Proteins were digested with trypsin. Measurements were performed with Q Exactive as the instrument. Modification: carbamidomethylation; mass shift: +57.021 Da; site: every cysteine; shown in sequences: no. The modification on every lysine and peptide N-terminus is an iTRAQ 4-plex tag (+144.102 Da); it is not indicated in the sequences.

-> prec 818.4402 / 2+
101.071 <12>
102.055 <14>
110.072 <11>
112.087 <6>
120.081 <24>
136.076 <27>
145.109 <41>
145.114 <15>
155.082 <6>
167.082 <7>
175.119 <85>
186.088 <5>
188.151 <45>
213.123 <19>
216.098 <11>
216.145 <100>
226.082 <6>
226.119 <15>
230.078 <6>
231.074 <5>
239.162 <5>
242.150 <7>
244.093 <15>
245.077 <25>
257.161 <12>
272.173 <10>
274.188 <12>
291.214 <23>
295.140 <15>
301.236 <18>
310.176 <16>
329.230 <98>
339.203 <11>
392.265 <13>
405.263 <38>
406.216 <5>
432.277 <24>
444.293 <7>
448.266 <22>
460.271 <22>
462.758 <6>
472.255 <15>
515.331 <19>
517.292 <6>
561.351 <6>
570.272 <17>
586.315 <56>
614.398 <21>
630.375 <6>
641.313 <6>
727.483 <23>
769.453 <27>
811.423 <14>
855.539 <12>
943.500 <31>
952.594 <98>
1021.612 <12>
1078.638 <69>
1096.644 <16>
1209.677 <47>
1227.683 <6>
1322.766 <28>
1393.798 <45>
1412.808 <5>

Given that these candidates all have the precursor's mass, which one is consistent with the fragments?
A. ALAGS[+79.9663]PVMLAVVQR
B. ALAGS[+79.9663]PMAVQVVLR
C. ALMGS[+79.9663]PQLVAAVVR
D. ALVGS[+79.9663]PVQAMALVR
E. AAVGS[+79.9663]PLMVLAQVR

Select C (ALMGS[+79.9663]PQLVAAVVR).

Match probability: 0.99
Marked peaks:
101.071 → Q immonium
112.087 → R-NH3 immonium
145.109 → cleaved tag
175.119 → y1
188.151 → a1
216.145 → b1
226.119 → int(PQ)
242.150 → int(QL)
257.161 → y2-NH3
274.188 → y2
301.236 → a2
329.230 → b2
339.203 → int(PQL)
432.277 → a3
444.293 → y4
460.271 → b3
515.331 → y5
517.292 → b4
586.315 → b5-H3PO4
614.398 → y6
727.483 → y7
769.453 → prec-H3PO4²⁺
811.423 → b7-H3PO4
855.539 → y8
952.594 → y9
1021.612 → y10-H3PO4
1078.638 → y11-H3PO4
1209.677 → y12-H3PO4
1322.766 → y13-H3PO4